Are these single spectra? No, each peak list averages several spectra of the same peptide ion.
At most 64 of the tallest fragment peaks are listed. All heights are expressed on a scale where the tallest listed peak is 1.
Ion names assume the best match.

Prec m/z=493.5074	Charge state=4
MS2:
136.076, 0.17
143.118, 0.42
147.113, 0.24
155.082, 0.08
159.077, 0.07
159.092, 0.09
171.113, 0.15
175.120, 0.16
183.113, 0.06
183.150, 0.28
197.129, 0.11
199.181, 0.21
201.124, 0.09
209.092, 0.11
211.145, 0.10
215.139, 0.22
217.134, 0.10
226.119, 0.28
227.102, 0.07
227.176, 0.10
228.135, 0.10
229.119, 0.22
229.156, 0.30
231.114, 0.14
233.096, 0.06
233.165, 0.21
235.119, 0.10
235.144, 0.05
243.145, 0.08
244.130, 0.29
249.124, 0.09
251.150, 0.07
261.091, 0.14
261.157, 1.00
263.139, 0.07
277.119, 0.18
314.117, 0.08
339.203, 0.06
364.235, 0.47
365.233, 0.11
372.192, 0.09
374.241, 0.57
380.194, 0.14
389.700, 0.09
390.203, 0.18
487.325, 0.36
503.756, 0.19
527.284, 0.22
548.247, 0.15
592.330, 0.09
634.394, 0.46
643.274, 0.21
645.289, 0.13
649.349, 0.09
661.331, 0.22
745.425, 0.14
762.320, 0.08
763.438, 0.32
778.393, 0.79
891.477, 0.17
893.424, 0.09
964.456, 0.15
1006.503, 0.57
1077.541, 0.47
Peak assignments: y1 +K at 147.113 | y2 +N at 261.157 | y3 +I at 374.241 | y4 +L at 487.325 | y5 +F at 634.394 | y6 +E at 763.438 | b2 +II at 227.176 | b3 +H at 364.235 | b5 +PM at 592.330 | b6 +G at 649.349 | b7 +E at 778.393 | b7++ at 389.700 | b8 +I at 891.477 | b9 +D at 1006.503 | b9++ at 503.756 | b10 +A at 1077.541 | y2-H2O at 243.145 | y2-NH3 at 244.130 | y6-H2O at 745.425 | a2 at 199.181 | internal-ID-CO at 201.124 | internal-IN at 228.135 | internal-ID at 229.119 | internal-ME-CO at 233.096 | internal-HP at 235.119 | internal-EF-CO at 249.124 | internal-IH at 251.150 | internal-ME at 261.091 | internal-EF at 277.119 | internal-EFL-H2O at 372.192 | internal-EFL at 390.203 | internal-PMGEID at 643.274 | b3 isotope at 365.233
Likeliest peptide: IIHPMGEIDAMEFLINK
Estimated probability: 0.99
Elemental formula: C89H143N21O25S2; Monoisotopic mass: 1970.0005 Da; Explained intensity: 65%; Cleavages seen: 14 of 16; Species: Escherichia coli; Order not shown by the fragments: P4-M5

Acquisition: Taxonomy: Escherichia coli. Note that fragmentation was by HCD.